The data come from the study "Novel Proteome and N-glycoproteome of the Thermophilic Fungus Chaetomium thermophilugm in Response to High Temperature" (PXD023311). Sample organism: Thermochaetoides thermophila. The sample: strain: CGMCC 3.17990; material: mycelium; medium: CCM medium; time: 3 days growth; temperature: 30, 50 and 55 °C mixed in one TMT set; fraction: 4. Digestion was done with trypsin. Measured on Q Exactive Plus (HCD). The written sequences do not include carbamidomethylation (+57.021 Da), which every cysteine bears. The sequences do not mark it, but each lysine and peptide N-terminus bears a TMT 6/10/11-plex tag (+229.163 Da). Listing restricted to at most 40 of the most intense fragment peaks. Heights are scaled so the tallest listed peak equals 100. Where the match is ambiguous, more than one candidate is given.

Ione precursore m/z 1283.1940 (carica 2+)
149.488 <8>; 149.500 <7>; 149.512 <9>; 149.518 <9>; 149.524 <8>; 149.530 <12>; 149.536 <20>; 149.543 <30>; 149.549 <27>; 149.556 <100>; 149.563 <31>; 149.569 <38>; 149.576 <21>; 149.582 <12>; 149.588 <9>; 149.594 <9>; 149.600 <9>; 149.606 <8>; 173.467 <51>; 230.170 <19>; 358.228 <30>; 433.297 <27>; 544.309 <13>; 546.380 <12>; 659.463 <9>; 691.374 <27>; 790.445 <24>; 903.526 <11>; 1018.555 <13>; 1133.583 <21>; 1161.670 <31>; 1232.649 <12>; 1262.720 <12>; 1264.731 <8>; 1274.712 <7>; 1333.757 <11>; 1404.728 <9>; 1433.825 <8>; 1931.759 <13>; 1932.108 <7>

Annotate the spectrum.
ion	m/z
y8	1161.670
b1	358.228
b3	691.374
y2	433.297
b4	790.445
b7	1133.583
whole tag	230.170
b2	544.309
b6	1018.555
y9	1262.720
y3	546.380
b8	1232.649
y10	1333.757
b5	903.526
y4	659.463
b10	1404.728

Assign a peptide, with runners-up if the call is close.
1. QWFVLDDVATPEEFLLGK [0.90]

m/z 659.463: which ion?
At m/z 659.463: y4, corresponding to the last 4 residues (LLGK), charge 1+.

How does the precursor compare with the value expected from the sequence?
Calculation gives m/z 1283.2039, hence an error of -7.7 ppm.

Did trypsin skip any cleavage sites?
Count: 0.